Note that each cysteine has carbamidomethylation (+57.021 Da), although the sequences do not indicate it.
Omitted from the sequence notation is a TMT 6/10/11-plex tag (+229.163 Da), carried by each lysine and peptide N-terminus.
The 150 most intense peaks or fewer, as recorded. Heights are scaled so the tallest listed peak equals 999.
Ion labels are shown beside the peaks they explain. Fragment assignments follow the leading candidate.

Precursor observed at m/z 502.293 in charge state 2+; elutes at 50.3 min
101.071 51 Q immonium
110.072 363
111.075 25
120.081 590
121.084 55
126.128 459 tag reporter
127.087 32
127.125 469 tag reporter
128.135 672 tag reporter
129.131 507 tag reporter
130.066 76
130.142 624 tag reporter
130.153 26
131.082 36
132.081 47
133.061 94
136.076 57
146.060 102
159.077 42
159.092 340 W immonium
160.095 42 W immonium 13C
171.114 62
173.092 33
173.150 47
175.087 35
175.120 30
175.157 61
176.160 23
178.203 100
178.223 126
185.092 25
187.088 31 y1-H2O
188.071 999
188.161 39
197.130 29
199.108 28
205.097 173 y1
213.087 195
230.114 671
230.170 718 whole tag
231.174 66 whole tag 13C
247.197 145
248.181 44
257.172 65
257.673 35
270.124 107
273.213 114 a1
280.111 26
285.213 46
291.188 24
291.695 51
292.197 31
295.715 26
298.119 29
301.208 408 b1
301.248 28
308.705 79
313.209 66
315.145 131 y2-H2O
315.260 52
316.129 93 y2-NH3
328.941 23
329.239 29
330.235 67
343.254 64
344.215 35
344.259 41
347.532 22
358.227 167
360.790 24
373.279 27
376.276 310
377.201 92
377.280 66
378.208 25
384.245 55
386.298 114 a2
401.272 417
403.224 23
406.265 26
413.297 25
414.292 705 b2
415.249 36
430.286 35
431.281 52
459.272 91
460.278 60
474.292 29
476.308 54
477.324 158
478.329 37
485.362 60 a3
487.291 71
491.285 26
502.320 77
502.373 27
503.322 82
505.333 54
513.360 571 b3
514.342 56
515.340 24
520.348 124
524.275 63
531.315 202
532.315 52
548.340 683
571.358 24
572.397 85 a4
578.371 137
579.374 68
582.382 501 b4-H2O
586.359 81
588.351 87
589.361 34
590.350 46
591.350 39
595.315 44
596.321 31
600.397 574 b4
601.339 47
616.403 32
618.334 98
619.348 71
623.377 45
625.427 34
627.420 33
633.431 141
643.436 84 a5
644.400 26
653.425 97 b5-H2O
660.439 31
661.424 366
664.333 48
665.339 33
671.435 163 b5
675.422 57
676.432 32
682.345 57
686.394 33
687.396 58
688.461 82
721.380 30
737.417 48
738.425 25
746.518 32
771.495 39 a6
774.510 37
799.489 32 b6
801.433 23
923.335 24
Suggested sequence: ALVSAQW [98%]
PTMs: only the fixed ones
Molecular formula: C44[13C]4H75N10[15N]O12
Monoisotopic mass: 1002.5701 Da
Bonds covered: 6 of 6
From protein: 3-mercaptopyruvate sulfurtransferase (Mpst, Q99J99)
Position in protein: 9-15
Precursor neutral mass: 1002.571 Da
Termini: one end was not made by the enzyme

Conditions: The sample derives from Mus musculus. Sample details: run type: fraction series; material: soleus muscle. enzyme=trypsin. Run on LTQ Orbitrap Elite, fragmented with HCD.